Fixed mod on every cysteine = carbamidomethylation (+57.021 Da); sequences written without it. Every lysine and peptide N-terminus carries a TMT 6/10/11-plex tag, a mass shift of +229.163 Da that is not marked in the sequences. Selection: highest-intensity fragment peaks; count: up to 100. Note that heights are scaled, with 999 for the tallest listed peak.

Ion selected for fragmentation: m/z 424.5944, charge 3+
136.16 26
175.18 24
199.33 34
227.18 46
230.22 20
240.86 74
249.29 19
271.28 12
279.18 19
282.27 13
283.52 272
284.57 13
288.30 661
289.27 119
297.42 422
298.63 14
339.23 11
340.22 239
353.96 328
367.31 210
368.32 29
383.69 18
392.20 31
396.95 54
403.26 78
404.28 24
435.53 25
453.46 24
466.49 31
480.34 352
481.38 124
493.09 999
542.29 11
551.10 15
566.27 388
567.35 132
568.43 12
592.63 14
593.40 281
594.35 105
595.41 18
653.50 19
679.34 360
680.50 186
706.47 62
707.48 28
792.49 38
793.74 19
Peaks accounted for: 175.18 = y(1), 288.30 = y(2), 403.26 = y(3), 566.27 = y(4), 283.52 = y(4)^2+, 679.34 = y(5), 340.22 = y(5)^2+, 792.49 = y(6), 396.95 = y(6)^2+, 453.46 = y(7)^2+, 367.31 = b(1), 480.34 = b(2), 240.86 = b(2)^2+, 593.40 = b(3), 297.42 = b(3)^2+, 706.47 = b(4), 353.96 = b(4)^2+, 435.53 = b(5)^2+, 493.09 = b(6)^2+, 136.16 = Y immonium, 368.32 = b(1) isotope, 404.28 = y(3) isotope, 481.38 = b(2) isotope, 567.35 = y(4) isotope, 594.35 = b(3) isotope, 680.50 = y(5) isotope, 707.48 = b(4) isotope
Potential peptides:
- HILIYDLR 99%
Modified residues: only the fixed ones
Elemental formula: C57[13C]4H99N14[15N]O14
Calculated monoisotopic mass: 1270.7600 Da
Precursor error: +1.0 ppm
Intensity explained: 92%
Bond coverage: 7 of 7
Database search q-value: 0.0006
Species: Paratrimastix pyriformis
Observed mass: 1270.761 Da
Order taken from the database: none

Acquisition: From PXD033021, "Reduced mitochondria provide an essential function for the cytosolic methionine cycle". The sample was prepared from Paratrimastix pyriformis. The sample: material: cells; tmt channels: differential centrifugation subcellular fractions (LOPIT). The proteins were cleaved with trypsin. These are CID spectra acquired on Orbitrap Fusion. MS2 resolution: low (0.5 m/z tolerance).